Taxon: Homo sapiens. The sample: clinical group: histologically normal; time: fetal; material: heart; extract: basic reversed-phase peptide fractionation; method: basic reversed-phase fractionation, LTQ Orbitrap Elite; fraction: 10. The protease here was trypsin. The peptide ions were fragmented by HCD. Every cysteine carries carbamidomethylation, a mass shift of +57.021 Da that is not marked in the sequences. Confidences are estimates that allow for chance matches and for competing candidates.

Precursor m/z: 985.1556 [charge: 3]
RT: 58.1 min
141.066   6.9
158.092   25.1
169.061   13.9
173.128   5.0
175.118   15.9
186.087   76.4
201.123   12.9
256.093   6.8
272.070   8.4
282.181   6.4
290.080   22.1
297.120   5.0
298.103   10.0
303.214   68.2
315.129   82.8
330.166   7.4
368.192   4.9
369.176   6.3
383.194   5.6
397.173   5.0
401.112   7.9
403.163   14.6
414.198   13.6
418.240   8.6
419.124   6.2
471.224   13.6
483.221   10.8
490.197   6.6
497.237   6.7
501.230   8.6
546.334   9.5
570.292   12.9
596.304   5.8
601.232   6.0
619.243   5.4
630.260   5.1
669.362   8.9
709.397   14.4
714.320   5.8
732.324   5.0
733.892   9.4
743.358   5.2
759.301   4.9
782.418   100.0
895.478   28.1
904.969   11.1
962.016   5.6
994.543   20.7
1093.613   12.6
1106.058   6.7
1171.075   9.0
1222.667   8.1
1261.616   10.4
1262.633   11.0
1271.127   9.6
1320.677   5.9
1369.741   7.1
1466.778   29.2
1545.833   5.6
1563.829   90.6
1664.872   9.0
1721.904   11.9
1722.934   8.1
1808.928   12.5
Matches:
#1 NAEVSLECELSGTPPFEVVWYKDKR | 0.99
Mass error: +4.1 ppm
Intensity explained: 85%
Protein match: Titin (TTN, Q8WZ42)
Position in protein: 6458-6482
Protein's organism: Homo sapiens
Order taken from the database: N1-A2, L6-E7, C8-L10, P15-E17
Peak assignments:
ion	m/z
a(2)	158.09
b(2)-NH3	169.06
internal SL-CO	173.13
y(1)	175.12
b(2)	186.09
internal SL	201.12
internal EC-H2O	272.07
internal EC	290.08
b(3)-H2O	297.12
b(3)-NH3	298.10
y(2)	303.21
b(3)	315.13
internal SLE	330.17
b(4)-NH3	397.17
internal ECE-H2O	401.11
internal LEC	403.16
b(4)	414.20
y(3)	418.24
internal ECE	419.12
internal PPFE	471.22
b(5)-H2O	483.22
internal SLEC	490.20
b(5)	501.23
y(4)	546.33
internal PPFEV	570.29
b(6)-H2O	596.30
internal PPFEVV	669.36
y(5)	709.40
y(11)++	733.89
b(7)	743.36
y(12)++	782.42
y(6)	895.48
y(15)++	904.97
y(7)	994.54
y(8)	1093.61
y(21)-H2O++	1261.62
y(11)	1466.78
y(12)	1563.83
y(13)	1664.87
y(14)	1721.90
y(15)	1808.93